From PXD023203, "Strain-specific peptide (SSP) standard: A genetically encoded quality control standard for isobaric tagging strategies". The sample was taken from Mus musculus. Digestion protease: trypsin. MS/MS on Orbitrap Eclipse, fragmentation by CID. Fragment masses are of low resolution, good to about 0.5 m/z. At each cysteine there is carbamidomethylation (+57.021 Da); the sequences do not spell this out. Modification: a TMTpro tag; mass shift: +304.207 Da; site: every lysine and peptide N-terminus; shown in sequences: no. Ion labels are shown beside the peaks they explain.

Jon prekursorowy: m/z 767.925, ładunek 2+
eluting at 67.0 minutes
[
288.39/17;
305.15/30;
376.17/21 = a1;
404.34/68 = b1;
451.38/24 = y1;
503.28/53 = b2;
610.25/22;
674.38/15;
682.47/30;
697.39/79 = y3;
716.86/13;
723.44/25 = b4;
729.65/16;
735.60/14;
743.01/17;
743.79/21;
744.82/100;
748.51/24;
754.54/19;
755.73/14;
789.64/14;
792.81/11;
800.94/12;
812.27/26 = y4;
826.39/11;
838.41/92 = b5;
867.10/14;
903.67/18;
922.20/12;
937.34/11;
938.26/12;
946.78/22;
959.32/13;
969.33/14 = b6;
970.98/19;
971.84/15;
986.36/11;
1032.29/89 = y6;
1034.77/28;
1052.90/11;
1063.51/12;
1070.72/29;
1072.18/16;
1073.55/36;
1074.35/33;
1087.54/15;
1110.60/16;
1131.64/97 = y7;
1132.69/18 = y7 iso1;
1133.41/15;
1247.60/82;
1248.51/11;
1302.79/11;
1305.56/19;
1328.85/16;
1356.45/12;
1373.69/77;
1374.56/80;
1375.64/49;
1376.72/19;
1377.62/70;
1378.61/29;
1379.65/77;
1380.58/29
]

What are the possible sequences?
VVGYDMS(fo)K
Posterior probability: 90%
Other candidates: none in contention

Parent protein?
Sterol carrier protein 2 (Scp2, P32020), residues 275 to 282.